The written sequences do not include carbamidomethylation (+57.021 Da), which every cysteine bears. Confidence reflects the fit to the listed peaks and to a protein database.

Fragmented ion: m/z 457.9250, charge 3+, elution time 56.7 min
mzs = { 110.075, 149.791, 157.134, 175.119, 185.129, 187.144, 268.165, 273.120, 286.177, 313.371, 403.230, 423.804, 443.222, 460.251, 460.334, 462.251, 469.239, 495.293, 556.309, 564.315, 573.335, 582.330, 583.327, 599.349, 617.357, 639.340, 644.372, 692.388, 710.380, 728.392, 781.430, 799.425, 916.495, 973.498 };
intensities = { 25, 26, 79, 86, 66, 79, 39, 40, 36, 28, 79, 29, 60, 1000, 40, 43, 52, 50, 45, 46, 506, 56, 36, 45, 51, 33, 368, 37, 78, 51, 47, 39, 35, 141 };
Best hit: LATLGGSQALGLDR
Est. probability: 99%
Alternatives: -
Elemental formula: C58H102N18O20
Monoisotopic mass: 1370.7518 Da
Explained intensity: 80%
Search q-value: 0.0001
Measured neutral mass: 1370.753 Da
Residues whose order the peaks leave open: L1-A2, G5-Q8, L12-D13
Explained peaks: 157.134 [a2]; 175.119 [y1]; 185.129 [b2]; 268.165 [b3-18]; 273.120 [y2-17]; 286.177 [b3]; 403.230 [y3]; 443.222 [y4-17]; 460.251 [y4]; 495.293 [b6-18]; 556.309 [y5-17]; 573.335 [y5]; 644.372 [y6]; 710.380 [b8-18]; 728.392 [b8]; 799.425 [b9]; 973.498 [y10]

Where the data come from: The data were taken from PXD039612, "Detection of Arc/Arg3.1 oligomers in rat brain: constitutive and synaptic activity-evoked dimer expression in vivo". The sample was taken from Rattus norvegicus. The digestion used trypsin. Setup: Orbitrap Exploris 480, HCD.